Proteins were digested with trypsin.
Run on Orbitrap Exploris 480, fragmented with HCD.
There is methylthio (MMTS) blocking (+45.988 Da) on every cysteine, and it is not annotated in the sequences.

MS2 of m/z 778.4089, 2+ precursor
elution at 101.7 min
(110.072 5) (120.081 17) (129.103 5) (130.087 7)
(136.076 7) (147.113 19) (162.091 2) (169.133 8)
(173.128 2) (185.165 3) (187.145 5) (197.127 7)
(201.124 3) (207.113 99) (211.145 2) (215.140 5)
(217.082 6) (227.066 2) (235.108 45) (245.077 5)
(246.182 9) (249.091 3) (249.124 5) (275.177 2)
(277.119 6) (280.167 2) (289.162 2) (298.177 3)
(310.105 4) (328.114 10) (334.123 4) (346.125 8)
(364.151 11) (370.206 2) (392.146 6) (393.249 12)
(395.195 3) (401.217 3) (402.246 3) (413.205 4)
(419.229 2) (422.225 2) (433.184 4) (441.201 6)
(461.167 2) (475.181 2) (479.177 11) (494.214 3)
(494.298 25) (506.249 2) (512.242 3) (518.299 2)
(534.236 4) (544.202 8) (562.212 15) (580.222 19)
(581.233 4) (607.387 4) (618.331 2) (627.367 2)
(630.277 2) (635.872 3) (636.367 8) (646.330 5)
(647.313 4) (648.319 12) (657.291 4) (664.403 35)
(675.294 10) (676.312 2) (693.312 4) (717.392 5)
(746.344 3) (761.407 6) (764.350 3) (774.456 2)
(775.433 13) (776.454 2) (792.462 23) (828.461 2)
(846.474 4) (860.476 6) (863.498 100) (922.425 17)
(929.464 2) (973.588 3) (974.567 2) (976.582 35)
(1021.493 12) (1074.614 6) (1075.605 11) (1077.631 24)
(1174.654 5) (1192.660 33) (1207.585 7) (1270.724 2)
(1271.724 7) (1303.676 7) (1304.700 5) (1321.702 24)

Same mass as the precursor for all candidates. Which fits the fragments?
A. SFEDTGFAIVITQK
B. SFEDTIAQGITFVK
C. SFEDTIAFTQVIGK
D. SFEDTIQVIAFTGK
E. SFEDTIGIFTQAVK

Selected: B, SFEDTIAQGITFVK.

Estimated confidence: 99%
Identified fragments: [(863.498, "y8"), (207.113, "a2"), (235.108, "b2"), (664.403, "y6"), (976.582, "y9"), (1192.660, "y11"), (494.298, "y4"), (1077.631, "y10"), (1321.702, "y12"), (792.462, "y7"), (580.222, "b5"), (147.113, "y1"), (120.081, "imm(F)"), (562.212, "b5-H2O"), (775.433, "y7-NH3"), (393.249, "y3"), (479.177, "b4"), (364.151, "b3"), (328.114, "int(EDT-H2O)"), (675.294, "b6-H2O"), (246.182, "y2"), (346.125, "int(EDT)"), (130.087, "y1-NH3"), (197.127, "int(TI-H2O)"), (277.119, "int(FE)"), (392.146, "int(FED)"), (217.082, "int(DT)"), (1174.654, "y11-H2O"), (245.077, "int(ED)"), (249.124, "int(TF)"), (129.103, "y1-H2O"), (187.145, "int(TI-CO)"), (215.140, "int(TI)"), (693.312, "b6"), (846.474, "y8-NH3"), (607.387, "y5"), (746.344, "b7-H2O"), (764.350, "b7"), (774.456, "y7-H2O"), (419.229, "int(GITF)"), (227.066, "int(ED-H2O)"), (461.167, "b4-H2O"), (370.206, "int(IAQG)")]